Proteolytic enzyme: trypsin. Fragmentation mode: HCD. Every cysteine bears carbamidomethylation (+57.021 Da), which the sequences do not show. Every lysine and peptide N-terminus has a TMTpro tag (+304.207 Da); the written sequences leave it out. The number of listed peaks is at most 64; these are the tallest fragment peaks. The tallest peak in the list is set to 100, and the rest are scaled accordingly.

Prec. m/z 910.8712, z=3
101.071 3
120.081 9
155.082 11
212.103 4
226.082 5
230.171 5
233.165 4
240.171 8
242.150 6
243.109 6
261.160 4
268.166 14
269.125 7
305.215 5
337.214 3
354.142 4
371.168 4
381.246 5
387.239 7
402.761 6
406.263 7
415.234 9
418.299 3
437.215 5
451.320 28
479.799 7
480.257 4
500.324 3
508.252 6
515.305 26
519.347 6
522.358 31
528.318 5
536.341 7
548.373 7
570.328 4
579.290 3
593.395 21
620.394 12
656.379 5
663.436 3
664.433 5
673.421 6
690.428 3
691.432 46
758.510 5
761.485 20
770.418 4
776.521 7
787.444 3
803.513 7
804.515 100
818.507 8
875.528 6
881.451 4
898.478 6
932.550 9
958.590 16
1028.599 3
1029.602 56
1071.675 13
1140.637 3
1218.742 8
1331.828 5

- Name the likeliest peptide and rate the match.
  TLTALPGLFLQNQPGGGPAAAK
Estimated confidence: good

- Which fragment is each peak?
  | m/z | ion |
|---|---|
| 804.52 | b5 |
| 1029.60 | y9 |
| 691.43 | b4 |
| 522.36 | y2 |
| 451.32 | y1 |
| 515.31 | y9 2+ |
| 593.40 | y3 |
| 761.49 | y5 |
| 958.59 | b7 |
| 268.17 | LPG internal |
| 1071.68 | b8 |
| 620.39 | b3 |
| 155.08 | PG internal |
| 415.23 | PGLF internal |
| 120.08 | immonium F |
| 932.55 | y8 |
| 1218.74 | b9 |
| 818.51 | y6 |
| 269.13 | PGGG internal |
| 776.52 | a5 |
| 406.26 | b1 |
| 519.35 | b2 |
| 673.42 | b4-H2O |
| 243.11 | QN internal |
| 875.53 | y7 |
| 242.15 | LQ internal |
| 528.32 | PGLFL internal |
| 656.38 | PGLFLQ internal |
| 1331.83 | b10 |
| 305.22 | intact tag |
| 437.22 | PGGGPA internal |
| 381.25 | y5 2+ |
| 664.43 | y4 |
| 261.16 | LF internal |
| 212.10 | PGG internal |
| 371.17 | QNQ internal |
| 233.17 | LF-CO internal |
| 663.44 | a4 |
| 1140.64 | y10-NH3 |
| 101.07 | immonium Q |